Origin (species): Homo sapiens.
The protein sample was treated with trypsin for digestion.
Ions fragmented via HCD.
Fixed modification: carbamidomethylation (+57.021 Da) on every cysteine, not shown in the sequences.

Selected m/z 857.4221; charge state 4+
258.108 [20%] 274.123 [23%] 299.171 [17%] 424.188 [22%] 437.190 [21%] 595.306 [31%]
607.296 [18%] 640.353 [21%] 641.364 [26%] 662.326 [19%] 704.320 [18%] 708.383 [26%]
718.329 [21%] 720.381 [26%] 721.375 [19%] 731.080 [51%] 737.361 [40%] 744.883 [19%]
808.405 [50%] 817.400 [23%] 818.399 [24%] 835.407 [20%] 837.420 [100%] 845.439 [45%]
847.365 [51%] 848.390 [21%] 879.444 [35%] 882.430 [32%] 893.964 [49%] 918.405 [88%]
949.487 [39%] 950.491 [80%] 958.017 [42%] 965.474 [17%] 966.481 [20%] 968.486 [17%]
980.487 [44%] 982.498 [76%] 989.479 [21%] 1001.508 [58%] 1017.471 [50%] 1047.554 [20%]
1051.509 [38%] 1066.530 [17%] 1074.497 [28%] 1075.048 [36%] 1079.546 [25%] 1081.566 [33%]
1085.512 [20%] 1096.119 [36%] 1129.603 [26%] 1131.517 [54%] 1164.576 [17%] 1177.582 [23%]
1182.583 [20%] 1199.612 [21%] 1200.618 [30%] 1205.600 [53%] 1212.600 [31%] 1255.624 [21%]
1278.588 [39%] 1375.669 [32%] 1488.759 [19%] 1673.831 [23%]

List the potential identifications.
{"FRQDGNEAVGGFFSQIGQLYMVHHLWAYR": "99%"}

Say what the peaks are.
299.171 is int QIG | 424.188 is b7^2 | 595.306 is y4 | 704.320 is b13-H2O^2 | 708.383 is y5 | 718.329 is b6 | 744.883 is y11^2 | 837.420 is y13^2 | 845.439 is y6 | 847.365 is b7 | 893.964 is y14^2 | 918.405 is b8 | 949.487 is y15-NH3^2 | 965.474 is y7-NH3 | 966.481 is y7-NH3 13C | 982.498 is y7 | 989.479 is a9 | 1001.508 is y16^2 | 1017.471 is b9 | 1066.530 is y17-NH3^2 | 1074.497 is b10 | 1075.048 is y17^2 | 1081.566 is y8 | 1131.517 is b11 | 1205.600 is y20^2 | 1212.600 is y9 | 1278.588 is b12 | 1375.669 is y10 | 1488.759 is y11 | 1673.831 is y13

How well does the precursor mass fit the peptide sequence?
m/z (calc) = 857.4202; error = +2.2 ppm.